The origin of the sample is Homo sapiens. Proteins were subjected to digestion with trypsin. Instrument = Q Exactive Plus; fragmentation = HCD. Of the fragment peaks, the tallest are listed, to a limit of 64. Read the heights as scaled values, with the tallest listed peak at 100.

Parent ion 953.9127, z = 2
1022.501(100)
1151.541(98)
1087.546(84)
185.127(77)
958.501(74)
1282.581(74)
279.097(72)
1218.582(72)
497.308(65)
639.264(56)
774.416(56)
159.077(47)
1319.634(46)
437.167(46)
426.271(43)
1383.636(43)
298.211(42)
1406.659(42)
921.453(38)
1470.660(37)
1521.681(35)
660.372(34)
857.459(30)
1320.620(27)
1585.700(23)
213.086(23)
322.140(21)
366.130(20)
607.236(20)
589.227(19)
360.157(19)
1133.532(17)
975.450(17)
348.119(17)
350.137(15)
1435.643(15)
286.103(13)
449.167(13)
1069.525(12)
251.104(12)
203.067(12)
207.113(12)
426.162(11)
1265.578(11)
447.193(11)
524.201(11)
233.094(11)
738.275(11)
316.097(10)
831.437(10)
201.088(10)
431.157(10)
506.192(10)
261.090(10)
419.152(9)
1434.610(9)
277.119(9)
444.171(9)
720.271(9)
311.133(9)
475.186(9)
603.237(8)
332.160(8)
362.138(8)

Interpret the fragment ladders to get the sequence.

The uncharged mass of the precursor at m/z 953.9127 (2+) is 1905.811 Da.

From the C-terminus, the y series, with water plus one proton (19.018) as its origin:
y1 185.127: +166.109 = R(+10.01)
y2 298.211: +113.084 = L/I
y3 426.271: +128.060 = Q
y4 497.308: +71.037 = A
y5 660.372: +163.064 = Y
y6 774.416: +114.044 = N
y7 921.453: +147.037 = M(+15.99)
y8 1022.501: +101.048 = T
y9 1151.541: +129.040 = E
y10 1282.581: +131.040 = M
y11 1383.636: +101.055 = T
y12 1470.660: +87.024 = S
y13 1585.700: +115.040 = D
Difference between MH+ and the last y ion: 321.12 = residues not identified by this step

From the N-terminus, the b series, with one proton (1.007) as its origin:
b2 159.077: +158.070 = perhaps A + S, or G + T (order unknown)
b3 322.140: +163.063 = Y
b4 437.167: +115.027 = D
b5 524.201: +87.034 = S

Reading, N- to C-terminus: [158.070]YDSTMETM(ox)NYAQLR(+10) (unresolved stretches are given as masses). Each L may be isoleucine.

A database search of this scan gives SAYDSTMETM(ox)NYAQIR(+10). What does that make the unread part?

SA weighs 158.069, for the gap of 158.070.
Whole peptide: calculated 1905.811 Da, measured 1905.811.

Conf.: 0.99
Interpreted peaks:
| m/z | ion |
|---|---|
| 1022.501 | y8 |
| 1151.541 | y9 |
| 1087.546 | y9-64 |
| 185.127 | y1 |
| 958.501 | y8-64 |
| 1282.581 | y10 |
| 279.097 | YD internal |
| 1218.582 | y10-64 |
| 497.308 | y4 |
| 774.416 | y6 |
| 159.077 | b2 |
| 1319.634 | y11-64 |
| 437.167 | b4 |
| 426.271 | y3 |
| 1383.636 | y11 |
| 298.211 | y2 |
| 1406.659 | y12-64 |
| 921.453 | y7 |
| 1470.660 | y12 |
| 1521.681 | y13-64 |
| 660.372 | y5 |
| 1585.700 | y13 |
| 322.140 | b3 |
| 366.130 | YDS internal |
| 607.236 | b6-18 |
| 1133.532 | y9-18 |
| 348.119 | YDS-18 internal |
| 350.137 | AYD internal |
| 449.167 | STME internal |
| 251.104 | YD-28 internal |
| 203.067 | DS internal |
| 524.201 | b5 |
| 233.094 | TM internal |
| 738.275 | b7-18 |
| 506.192 | b5-18 |
| 261.090 | ME internal |
| 419.152 | b4-18 |
| 362.138 | TME internal |